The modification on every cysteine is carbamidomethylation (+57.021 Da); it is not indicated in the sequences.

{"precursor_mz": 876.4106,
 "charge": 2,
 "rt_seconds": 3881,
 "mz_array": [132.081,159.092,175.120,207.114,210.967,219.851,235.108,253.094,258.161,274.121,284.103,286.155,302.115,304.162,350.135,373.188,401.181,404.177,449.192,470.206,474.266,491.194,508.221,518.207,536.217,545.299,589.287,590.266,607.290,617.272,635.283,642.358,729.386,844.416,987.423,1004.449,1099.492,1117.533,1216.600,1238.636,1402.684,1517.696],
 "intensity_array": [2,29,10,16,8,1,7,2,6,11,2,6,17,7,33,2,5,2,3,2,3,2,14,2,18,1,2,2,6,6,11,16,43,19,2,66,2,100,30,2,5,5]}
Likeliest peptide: SFDWVICDSPAGIER - 99%
Modifications: only the fixed ones | Share of listed intensity explained: 92% | Bonds covered: 11 of 14 | Source protein: Septum site-determining protein MinD (minD, Q577D4) | Position in protein: 112-126 | Neutral mass: 1750.807 Da | Residues the ladder does not order: S1-F2, P10-A11, G12-I13
Fragment ions: 159.092 is immonium W | 175.120 is y1 | 207.114 is a2 | 235.108 is b2 | 274.121 is int. IC | 286.155 is y2-H2O | 302.115 is int. DW | 304.162 is y2 | 350.135 is b3 | 373.188 is int. VIC | 401.181 is int. DWV | 474.266 is y4 | 508.221 is a4 | 518.207 is b4-H2O | 536.217 is b4 | 607.290 is a5 | 617.272 is b5-H2O | 635.283 is b5 | 642.358 is y6 | 729.386 is y7 | 844.416 is y8 | 987.423 is y9-NH3 | 1004.449 is y9 | 1117.533 is y10 | 1216.600 is y11 | 1402.684 is y12 | 1517.696 is y13

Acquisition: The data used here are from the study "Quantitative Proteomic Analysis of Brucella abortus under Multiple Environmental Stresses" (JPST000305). Sampled organism(s): Brucella abortus. Experimental condition: strain: 104-M; material: cells. Peptides were generated by digestion with trypsin. The mass spectrometer used for acquisition was Q Exactive.